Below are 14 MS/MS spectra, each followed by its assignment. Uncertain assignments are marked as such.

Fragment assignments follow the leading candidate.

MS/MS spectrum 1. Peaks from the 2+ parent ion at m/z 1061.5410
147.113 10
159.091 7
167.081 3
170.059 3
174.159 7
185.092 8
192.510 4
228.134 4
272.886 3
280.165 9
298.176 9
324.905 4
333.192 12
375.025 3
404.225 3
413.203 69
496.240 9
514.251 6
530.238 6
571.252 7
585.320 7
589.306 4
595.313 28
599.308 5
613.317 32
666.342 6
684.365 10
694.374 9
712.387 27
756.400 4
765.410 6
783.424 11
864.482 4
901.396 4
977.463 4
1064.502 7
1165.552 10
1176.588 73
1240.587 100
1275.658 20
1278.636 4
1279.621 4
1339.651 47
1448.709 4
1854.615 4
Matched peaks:
- 1240.587: y(11)+
- 1176.588: y(11)-CH4SO+
- 413.203: internal PSLD
- 1339.651: y(12)+
- 613.317: internal PSLDTV
- 1275.658: y(12)-CH4SO+
- 783.424: b(8)+
- 147.113: y(1)+
- 280.165: internal PSL-H2O
- 298.176: internal PSL
- 571.252: y(4)+
- 514.251: internal PSLDT
- 666.342: b(7)-H2O+
- 765.410: b(8)-H2O+
- 864.482: b(9)-H2O+
Suggested sequence: AVPSLDTVVPLESTAAYNM(ox)K
Probability: 90%
From protein: Propionyl-CoA carboxylase beta chain, mitochondrial (pccb-1, Q20676) | Stretches of unproven order: A1-V8, P10-A16, Y17-M19

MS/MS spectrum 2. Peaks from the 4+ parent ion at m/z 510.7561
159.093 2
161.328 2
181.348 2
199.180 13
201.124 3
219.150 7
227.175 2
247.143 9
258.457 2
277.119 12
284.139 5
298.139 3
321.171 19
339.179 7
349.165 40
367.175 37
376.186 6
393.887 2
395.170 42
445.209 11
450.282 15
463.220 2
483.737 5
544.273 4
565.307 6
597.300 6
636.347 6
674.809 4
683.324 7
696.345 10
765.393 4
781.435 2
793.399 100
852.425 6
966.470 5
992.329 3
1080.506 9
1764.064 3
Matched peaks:
- 450.282: y(3)+
- 1080.506: y(9)+
- 247.143: b(2)+
- 219.150: a(2)+
- 683.324: y(12)++
- 636.347: y(5)+
- 376.186: b(3)+
- 852.425: y(7)+
- 597.300: y(10)++
- 565.307: y(4)+
- 966.470: y(8)+
- 483.737: y(8)++
- 765.393: y(6)+
- 674.809: y(12)-NH3++
- 544.273: b(5)-H2O+
- 463.220: internal FEVS
Suggested sequence: VFEVSLGDLNNSEADFRK
Probability: 98%
From protein: Small ribosomal subunit protein eS1 (rps-3A, P48154) | Stretches of unproven order: V1-F2, V4-L6, G7-D8, F16-K18

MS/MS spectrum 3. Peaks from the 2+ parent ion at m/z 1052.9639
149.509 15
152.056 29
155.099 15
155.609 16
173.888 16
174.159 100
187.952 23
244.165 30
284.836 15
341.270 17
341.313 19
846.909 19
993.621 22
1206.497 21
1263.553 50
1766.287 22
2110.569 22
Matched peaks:
- 1263.553: y(11)+
- 244.165: y(2)+
Suggested sequence: EENNELIDSEDVMDEVPK
Probability: 60%
Other candidates: another sequence or form 40%

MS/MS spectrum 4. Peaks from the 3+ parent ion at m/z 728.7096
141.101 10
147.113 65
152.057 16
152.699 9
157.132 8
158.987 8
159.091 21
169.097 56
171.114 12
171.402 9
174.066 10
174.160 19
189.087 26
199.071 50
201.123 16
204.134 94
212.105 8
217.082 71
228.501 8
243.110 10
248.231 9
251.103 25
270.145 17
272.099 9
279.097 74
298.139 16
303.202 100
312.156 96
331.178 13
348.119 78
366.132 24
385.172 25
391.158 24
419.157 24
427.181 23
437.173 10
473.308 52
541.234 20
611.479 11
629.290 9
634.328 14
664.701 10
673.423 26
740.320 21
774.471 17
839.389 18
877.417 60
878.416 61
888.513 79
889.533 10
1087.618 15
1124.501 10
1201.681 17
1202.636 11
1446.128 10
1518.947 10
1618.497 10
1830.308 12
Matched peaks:
- 303.202: y(3)+
- 312.156: b(3)-H2O+
- 204.134: y(2)+
- 888.513: y(9)+
- 217.082: b(2)+
- 147.113: y(1)+
- 169.097: internal PA
- 473.308: y(5)+
- 199.071: b(2)-H2O+
- 189.087: a(2)+
- 673.423: y(7)+
- 427.181: internal PAEE
- 774.471: y(8)+
- 201.123: internal SI
- 298.139: internal PAE
- 1087.618: y(11)+
- 171.114: internal IG
- 141.101: internal PA-CO
- 243.110: internal QN
Suggested sequence: DTLPAEENLNAQNTSIGIVGK
Probability: 90%
From protein: Proteasome subunit alpha type-1 (pas-6, O44156) | Stretches of unproven order: D1-T2, L3-N10, A11-Q12, S15-I16, G17-I18

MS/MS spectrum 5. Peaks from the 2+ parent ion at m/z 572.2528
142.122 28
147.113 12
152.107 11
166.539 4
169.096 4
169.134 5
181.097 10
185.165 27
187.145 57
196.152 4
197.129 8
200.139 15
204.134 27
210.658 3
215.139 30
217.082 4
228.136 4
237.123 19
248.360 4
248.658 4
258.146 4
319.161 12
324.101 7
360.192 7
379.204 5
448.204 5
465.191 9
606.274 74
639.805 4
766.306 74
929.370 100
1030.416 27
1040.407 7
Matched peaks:
- 929.370: y(8)+
- 766.306: y(7)+
- 606.274: y(6)+
- 187.145: a(2)+
- 215.139: b(2)+
- 204.134: y(2)+
- 1030.416: y(9)+
- 319.161: y(3)+
- 147.113: y(1)+
- 465.191: y(8)++
- 197.129: b(2)-H2O+
- 360.192: b(3)-H2O+
- 324.101: internal YC(cam)
- 448.204: y(4)+
Suggested sequence: LTYC(cam)GTEDGK
Probability: 99%
From protein: Probable ATP-dependent RNA helicase DDX52 (ddx-52, Q21736) | Stretches of unproven order: G5-T6

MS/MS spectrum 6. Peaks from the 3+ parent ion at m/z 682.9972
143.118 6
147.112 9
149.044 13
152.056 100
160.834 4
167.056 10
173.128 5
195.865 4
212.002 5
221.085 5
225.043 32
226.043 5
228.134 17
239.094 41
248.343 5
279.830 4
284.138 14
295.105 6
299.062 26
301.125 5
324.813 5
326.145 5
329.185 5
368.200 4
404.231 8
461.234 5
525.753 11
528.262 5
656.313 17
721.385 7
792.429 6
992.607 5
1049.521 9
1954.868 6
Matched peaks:
- 656.313: b(5)+
- 147.112: y(1)+
- 1049.521: y(9)+
- 721.385: y(6)+
- 792.429: y(7)+
- 461.234: y(4)+
- 528.262: b(4)+
- 301.125: b(2)+
Suggested sequence: HYNIQIDNPC(cam)AFLAQDK
Probability: 90%
From protein: Structural maintenance of chromosomes protein 5 (smc-5, Q18237) | Stretches of unproven order: H1-Y2, N3-I4, I6-N8, P9-C10, F12-L13, A14-D16

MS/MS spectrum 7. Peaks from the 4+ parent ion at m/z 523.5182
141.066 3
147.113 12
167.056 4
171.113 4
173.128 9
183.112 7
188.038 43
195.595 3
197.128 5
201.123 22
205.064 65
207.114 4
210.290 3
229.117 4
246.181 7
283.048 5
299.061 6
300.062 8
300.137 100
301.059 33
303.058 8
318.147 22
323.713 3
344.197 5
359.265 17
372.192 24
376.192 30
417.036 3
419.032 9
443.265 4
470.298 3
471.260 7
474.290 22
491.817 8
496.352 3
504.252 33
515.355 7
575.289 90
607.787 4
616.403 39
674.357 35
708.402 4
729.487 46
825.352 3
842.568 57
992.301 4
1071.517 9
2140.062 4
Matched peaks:
- 201.123: b(2)+
- 474.290: y(4)+
- 359.265: y(3)+
- 147.113: y(1)+
- 173.128: a(2)+
- 1071.517: b(9)+
- 246.181: y(2)+
- 183.112: b(2)-H2O+
Suggested sequence: VTIDDRHSFPTNSFDIVK
Probability: 90%
From protein: Translocon-associated protein subunit beta (trap-2, Q22169) | Stretches of unproven order: V1-T2, I3-F9, P10-F14

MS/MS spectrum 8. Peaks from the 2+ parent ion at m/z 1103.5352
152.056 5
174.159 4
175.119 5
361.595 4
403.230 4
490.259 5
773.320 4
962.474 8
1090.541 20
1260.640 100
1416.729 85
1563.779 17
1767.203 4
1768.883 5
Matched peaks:
- 1260.640: y(11)+
- 1416.729: y(13)+
- 1090.541: y(9)+
- 1563.779: y(14)+
- 962.474: y(8)+
- 175.119: y(1)+
- 490.259: y(4)+
- 403.230: y(3)+
- 773.320: b(7)-NH3+
Suggested sequence: IEDGNNFGVGIQEETLSEVR
Probability: 90%
From protein: Proteasome activator complex subunit 3 (psme-3, Q95PZ7) | Stretches of unproven order: I1-N6, G8-V9, G10-I11, E13-L16, E18-V19

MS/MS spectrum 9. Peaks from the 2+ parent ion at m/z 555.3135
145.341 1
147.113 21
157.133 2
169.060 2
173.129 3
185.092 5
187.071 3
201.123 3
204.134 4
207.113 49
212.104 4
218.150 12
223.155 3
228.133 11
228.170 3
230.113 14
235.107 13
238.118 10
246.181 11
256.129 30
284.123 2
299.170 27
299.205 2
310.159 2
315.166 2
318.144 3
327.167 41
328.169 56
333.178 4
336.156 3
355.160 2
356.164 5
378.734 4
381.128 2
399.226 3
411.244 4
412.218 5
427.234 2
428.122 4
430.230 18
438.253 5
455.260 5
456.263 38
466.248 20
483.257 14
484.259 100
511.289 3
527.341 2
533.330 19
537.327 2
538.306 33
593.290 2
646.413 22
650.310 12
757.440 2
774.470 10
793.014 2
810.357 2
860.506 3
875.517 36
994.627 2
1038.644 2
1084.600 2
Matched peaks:
- 207.113: a(2)+
- 875.517: y(8)+
- 646.413: y(6)+
- 147.113: y(1)+
- 533.330: y(5)+
- 430.230: internal TQLS
- 235.107: b(2)+
- 246.181: y(2)+
- 774.470: y(7)+
- 378.734: y(7)-H2O++
- 318.144: b(3)-H2O+
- 336.156: b(3)+
- 228.170: y(2)-H2O+
- 757.440: y(7)-NH3+
Suggested sequence: AYTQLSTVVK
Probability: 99%
From protein: Probable mitochondrial import inner membrane translocase subunit tin-44 (tin-44, O02161) | Stretches of unproven order: A1-Y2, S6-V8

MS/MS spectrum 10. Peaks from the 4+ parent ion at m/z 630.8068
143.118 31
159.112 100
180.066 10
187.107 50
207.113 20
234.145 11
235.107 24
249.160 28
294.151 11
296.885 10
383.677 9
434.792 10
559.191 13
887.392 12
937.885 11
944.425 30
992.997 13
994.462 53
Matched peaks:
- 159.112: a(2)+
- 187.107: b(2)+
- 944.425: y(16)++
- 235.107: internal YA
- 207.113: internal YA-CO
- 234.145: y(2)+
Suggested sequence: SVIYAVDDSFGLHTFDFRTDSK
Probability: 60%
Other candidates: another sequence or form 40%

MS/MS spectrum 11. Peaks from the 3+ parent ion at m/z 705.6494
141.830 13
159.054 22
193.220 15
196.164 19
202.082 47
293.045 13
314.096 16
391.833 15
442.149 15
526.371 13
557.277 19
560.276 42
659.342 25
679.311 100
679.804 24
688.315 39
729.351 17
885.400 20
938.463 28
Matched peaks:
- 679.311: y(13)++
- 202.082: b(2)+
- 688.315: y(7)+
- 938.463: y(9)+
- 557.277: y(6)+
- 314.096: b(3)-NH3+
- 442.149: b(4)-NH3+
Suggested sequence: SNEQEAVC(cam)TASHIMGPGGNR
Probability: 90%
From protein: Netrin unc-6 (unc-6, P34710) | Stretches of unproven order: S1-N2, E3-V7, C8-S11, H12-I13, G15-R20

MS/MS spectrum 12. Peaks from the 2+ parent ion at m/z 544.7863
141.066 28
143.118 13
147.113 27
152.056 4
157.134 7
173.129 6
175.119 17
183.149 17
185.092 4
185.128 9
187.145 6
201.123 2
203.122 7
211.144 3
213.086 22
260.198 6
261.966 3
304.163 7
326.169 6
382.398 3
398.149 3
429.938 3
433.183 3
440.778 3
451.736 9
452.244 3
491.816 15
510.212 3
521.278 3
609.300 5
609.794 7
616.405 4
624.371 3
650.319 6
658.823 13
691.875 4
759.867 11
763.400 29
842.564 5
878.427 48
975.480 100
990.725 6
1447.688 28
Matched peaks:
- 975.480: y(8)+
- 878.427: y(7)+
- 763.400: y(6)+
- 147.113: y(1)+
- 213.086: internal PD
- 183.149: a(2)+
- 650.319: y(5)+
- 260.198: y(2)+
- 326.169: b(3)+
- 185.092: internal PD-CO
- 521.278: y(4)+
- 211.144: b(2)+
Suggested sequence: LPDIEC(cam)TLK
Probability: 99%
From protein: Nucleolar complex protein 2 homolog (pro-2, O17580) | Stretches of unproven order: C6-T7

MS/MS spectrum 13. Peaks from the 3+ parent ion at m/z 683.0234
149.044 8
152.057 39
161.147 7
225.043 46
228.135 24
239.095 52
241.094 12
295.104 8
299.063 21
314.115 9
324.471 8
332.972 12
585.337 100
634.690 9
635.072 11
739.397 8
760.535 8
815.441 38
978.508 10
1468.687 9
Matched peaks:
- 585.337: y(5)+
- 815.441: y(7)+
- 228.135: b(2)+
- 978.508: y(8)+
Suggested sequence: INSPAIADVTSYMVPEALR
Probability: 60%
Other candidates: another sequence or form 40%

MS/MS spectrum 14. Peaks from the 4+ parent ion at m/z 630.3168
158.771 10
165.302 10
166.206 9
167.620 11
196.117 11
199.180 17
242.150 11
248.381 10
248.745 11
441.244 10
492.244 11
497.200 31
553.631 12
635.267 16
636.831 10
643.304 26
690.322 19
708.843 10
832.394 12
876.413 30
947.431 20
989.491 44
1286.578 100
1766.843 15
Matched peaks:
- 1286.578: y(12)-NH3+
- 989.491: b(9)+
- 876.413: b(8)+
- 643.304: y(12)-H2O++
- 947.431: y(9)+
- 690.322: y(6)+
- 832.394: y(8)+
- 242.150: internal LQ
- 708.843: y(13)++
Suggested sequence: IKEFDDAGLILQEVDAAHADGYK
Probability: 90%
From protein: Nucleolar protein 56 (nol-56, Q21276) | Stretches of unproven order: I1-G8, L11-V14, H18-K23

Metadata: The sample originates from Caenorhabditis elegans. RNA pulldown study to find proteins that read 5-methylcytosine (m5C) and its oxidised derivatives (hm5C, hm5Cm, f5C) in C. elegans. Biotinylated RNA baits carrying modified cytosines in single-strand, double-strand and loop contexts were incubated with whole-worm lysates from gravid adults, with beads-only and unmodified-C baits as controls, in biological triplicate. Protease: trypsin. Run on Q Exactive. The software merged each recognised isotope cluster into one peak at charge 1.